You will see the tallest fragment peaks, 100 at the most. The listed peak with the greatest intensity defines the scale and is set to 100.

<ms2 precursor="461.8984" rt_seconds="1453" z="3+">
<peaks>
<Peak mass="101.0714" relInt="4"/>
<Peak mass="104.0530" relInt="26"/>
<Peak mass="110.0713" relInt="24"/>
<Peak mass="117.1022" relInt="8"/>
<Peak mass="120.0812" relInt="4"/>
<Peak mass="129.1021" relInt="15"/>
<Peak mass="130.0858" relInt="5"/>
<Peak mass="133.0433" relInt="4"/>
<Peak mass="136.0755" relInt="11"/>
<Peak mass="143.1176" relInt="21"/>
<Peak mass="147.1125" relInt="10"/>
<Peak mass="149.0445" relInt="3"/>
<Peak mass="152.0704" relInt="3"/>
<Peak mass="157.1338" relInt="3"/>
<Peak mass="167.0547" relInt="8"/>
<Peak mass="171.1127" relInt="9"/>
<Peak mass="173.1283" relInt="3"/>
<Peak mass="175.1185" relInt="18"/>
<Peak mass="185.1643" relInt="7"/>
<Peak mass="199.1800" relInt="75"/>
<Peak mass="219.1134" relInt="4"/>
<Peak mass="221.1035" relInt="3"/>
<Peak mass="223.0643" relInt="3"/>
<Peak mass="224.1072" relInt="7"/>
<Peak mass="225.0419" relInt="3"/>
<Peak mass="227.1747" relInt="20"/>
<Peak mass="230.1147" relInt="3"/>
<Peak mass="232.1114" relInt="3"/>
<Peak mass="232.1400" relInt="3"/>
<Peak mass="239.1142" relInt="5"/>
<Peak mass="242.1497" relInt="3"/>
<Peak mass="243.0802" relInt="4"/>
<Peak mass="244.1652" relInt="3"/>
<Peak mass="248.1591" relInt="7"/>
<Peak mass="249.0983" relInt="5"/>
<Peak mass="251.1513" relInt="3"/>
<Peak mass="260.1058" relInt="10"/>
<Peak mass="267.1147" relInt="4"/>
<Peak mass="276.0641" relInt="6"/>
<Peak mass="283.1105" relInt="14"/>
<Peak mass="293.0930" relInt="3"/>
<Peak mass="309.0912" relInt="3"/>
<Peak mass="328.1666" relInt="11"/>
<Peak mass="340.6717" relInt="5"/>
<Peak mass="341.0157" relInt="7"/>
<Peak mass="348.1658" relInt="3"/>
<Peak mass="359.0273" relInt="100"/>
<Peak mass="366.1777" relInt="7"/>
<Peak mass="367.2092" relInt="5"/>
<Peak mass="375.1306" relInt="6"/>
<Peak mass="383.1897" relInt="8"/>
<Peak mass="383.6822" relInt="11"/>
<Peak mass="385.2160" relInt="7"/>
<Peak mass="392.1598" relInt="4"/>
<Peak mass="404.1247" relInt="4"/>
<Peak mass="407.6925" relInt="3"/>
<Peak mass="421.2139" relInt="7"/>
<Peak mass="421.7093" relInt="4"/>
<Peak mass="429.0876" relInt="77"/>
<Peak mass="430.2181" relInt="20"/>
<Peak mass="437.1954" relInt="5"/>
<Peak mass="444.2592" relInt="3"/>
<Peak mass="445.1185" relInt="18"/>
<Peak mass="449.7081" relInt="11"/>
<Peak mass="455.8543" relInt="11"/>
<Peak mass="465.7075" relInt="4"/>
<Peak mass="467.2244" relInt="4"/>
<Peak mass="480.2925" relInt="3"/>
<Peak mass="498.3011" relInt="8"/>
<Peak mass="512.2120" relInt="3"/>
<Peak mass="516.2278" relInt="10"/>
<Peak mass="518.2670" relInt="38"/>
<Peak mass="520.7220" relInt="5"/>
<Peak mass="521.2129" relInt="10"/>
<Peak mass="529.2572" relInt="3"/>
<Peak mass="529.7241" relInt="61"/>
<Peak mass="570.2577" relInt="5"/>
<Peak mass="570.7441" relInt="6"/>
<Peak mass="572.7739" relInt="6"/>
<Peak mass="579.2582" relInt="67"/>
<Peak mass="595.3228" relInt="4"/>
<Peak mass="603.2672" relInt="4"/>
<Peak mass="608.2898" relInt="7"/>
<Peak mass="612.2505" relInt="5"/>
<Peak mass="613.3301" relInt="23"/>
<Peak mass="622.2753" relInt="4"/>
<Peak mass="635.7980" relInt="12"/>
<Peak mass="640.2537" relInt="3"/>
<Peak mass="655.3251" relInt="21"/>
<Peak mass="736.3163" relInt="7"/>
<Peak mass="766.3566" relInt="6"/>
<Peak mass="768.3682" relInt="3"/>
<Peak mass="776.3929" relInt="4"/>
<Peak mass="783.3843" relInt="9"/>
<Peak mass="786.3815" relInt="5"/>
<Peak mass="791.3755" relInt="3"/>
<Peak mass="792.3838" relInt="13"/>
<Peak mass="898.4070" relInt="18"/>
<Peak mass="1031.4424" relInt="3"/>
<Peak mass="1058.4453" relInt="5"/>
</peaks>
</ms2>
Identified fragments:
175.1185 y1
518.2670 y5
655.3251 y6
328.1666 y6++
783.3843 y7
898.4070 y8
449.7081 y8++
1058.4453 y9
529.7241 y9++
579.2582 y10++
635.7980 y11++
227.1747 b2
766.3566 y7-NH3
383.1897 y7-H2O++
383.6822 y7-NH3++
520.7220 y9-H2O++
521.2129 y9-NH3++
570.2577 y10-H2O++
570.7441 y10-NH3++
199.1800 a2
375.1306 int(VC(cam)D)
404.1247 int(C(cam)DQ)
101.0714 imm. Q
110.0713 imm. H
133.0433 imm. C(cam)
Suggested sequence: LIVC(cam)DQHGSQAR, very strong
Chemical formula: C56H94N20O19S
Calculated monoisotopic mass: 1382.6725 Da
Explained intensity: 42%
Bond coverage: 8 of 11
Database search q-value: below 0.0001
From protein: Protein transport protein SEC23 (AXG93_2884s1070, A0A176WLJ7)
Precursor neutral mass: 1382.673 Da

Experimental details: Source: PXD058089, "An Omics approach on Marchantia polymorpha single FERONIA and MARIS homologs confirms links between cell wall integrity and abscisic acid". The sample under study is from Marchantia polymorpha. Sample details: run type: fraction series; material: thallus with rhizoids; pooled conditions: Tak-1, Tak-2, Mpfer-1, Mpmri-1; extract: strong cation exchange fractionation; fraction: SCX fraction 8. Proteolysis was carried out with trypsin. Instrument: Q Exactive Plus, HCD.